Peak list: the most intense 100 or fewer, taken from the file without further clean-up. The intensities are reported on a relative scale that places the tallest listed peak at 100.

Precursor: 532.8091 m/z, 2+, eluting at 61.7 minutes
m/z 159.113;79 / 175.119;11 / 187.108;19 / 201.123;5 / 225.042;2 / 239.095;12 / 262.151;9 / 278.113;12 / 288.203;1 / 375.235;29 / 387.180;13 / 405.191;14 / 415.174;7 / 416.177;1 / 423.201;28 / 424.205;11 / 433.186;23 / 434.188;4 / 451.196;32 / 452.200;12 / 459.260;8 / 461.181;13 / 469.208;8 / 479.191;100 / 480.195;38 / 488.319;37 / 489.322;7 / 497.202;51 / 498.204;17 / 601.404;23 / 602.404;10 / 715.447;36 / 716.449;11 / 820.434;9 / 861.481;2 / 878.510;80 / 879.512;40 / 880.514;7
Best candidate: SVYNLLLSR - 99%
PTMs: none
Precursor mass error: +1.0 ppm
Bonds covered: 7 of 8
Residues the ladder does not order: S1-V2
Ion assignments:
| m/z | ion |
|---|---|
| 878.510 | y7+ |
| 159.113 | a2+ |
| 879.512 | y7+ M+1 |
| 488.319 | y4+ |
| 715.447 | y6+ |
| 375.235 | y3+ |
| 601.404 | y5+ |
| 187.108 | b2+ |
| 278.113 | int YN |
| 716.449 | y6+ M+1 |
| 175.119 | y1+ |
| 602.404 | y5+ M+1 |
| 262.151 | y2+ |
| 489.322 | y4+ M+1 |
| 880.514 | y7+ M+2 |
| 201.123 | int LS |
| 861.481 | y7-NH3+ |

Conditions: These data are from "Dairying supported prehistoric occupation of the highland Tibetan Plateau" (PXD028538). Sample conditions: extract: SP3 protein extraction, tryptic peptides. Protein digestion was performed with trypsin. Instrument used: Q Exactive.